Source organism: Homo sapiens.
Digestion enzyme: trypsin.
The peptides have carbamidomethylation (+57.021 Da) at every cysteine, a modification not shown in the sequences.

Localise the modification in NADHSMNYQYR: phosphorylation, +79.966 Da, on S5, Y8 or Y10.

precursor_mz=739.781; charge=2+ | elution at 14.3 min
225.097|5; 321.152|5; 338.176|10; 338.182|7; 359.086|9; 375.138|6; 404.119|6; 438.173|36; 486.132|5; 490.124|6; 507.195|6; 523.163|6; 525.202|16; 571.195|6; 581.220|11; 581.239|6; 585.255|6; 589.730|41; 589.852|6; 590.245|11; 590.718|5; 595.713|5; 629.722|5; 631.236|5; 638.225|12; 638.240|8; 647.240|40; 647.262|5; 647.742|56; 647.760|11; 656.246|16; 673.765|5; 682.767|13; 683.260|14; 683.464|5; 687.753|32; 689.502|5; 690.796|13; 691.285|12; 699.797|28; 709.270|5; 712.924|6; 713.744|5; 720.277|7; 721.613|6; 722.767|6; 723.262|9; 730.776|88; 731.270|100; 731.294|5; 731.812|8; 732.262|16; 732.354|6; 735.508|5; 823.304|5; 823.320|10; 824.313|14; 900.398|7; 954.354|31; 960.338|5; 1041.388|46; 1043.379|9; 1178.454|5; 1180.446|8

Y8 bears the modification, and the peptide is NADHSMNY[Phospho]QYR. It is Y8, and not Y10, that fits y2 at 338.182 and b9(2+) at 571.195. A modification at Y8 accounts for b5 at 525.202, b6 at 656.246 and y6 at 954.354, whereas one at S5 does not.

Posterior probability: 95%
Explained peaks: precursor-17(2+) at 731.270, precursor-18(2+) at 730.776, y9(2+)+i at 647.742, y7 at 1041.388, y8(2+) at 589.730, y9(2+) at 647.240, b4 at 438.173, y6 at 954.354, b5 at 525.202, b6 at 656.246, y10(2+) at 682.767, precursor-98(2+) at 690.796, y8-17(2+) at 581.220, y5 at 823.320, b6-18 at 638.240, y2 at 338.182, b9(2+) at 571.195, b5-18 at 507.195, y4 at 709.270, y8 at 1178.454, int. HS at 225.097, y10-18(2+) at 673.765, y2-17 at 321.152